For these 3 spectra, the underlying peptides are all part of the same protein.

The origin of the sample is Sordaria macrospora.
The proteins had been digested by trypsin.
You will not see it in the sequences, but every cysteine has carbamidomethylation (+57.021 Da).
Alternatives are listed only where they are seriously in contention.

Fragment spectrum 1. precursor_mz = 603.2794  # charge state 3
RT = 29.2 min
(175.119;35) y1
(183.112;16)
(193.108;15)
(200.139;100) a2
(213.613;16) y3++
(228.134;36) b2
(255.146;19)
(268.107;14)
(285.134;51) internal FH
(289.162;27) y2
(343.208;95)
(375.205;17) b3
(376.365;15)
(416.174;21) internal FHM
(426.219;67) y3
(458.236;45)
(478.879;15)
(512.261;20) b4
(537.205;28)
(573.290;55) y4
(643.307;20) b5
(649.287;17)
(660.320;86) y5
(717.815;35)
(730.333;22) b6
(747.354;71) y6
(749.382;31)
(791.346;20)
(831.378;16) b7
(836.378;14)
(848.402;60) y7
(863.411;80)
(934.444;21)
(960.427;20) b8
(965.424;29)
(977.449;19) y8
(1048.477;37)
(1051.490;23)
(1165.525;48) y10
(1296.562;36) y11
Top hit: NLFHMSTETSSFHNR 99%

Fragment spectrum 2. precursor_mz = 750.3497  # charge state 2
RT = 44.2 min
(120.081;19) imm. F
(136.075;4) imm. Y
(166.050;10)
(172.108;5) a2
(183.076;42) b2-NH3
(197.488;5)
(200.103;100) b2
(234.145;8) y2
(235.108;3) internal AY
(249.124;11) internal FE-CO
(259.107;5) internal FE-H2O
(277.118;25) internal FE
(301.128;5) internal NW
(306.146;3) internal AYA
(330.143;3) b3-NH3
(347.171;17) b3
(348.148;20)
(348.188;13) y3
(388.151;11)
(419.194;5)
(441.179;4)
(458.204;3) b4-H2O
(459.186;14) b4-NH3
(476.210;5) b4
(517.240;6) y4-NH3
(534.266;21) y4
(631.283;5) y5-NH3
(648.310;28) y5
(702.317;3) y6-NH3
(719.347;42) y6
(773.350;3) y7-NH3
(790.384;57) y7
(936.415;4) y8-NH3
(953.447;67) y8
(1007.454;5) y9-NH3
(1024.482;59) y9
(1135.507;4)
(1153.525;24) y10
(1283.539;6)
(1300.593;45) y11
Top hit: AQFEAYAANWNSK 99%

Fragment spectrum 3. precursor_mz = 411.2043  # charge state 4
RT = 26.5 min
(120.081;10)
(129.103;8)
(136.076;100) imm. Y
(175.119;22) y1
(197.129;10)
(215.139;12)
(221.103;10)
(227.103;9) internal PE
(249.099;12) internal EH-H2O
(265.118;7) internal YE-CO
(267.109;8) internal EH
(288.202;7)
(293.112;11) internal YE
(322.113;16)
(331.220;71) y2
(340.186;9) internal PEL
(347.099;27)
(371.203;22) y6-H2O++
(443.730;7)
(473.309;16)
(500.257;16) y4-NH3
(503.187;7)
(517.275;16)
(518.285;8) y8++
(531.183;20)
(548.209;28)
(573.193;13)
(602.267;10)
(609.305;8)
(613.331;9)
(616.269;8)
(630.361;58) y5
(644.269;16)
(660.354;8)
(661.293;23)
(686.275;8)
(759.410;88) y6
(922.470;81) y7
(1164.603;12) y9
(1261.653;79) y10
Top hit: NEHPELYEIADRR 99%

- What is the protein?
  Exo-1,4-beta-D-glucosaminidase (SMACR_05835, A0A8S8ZJT7).

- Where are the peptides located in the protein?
  NEHPELYEIADRR (395-407), NLFHMSTETSSFHNR (577-591), AQFEAYAANWNSK (625-637).

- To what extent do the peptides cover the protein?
  41 out of 912 residues (4%).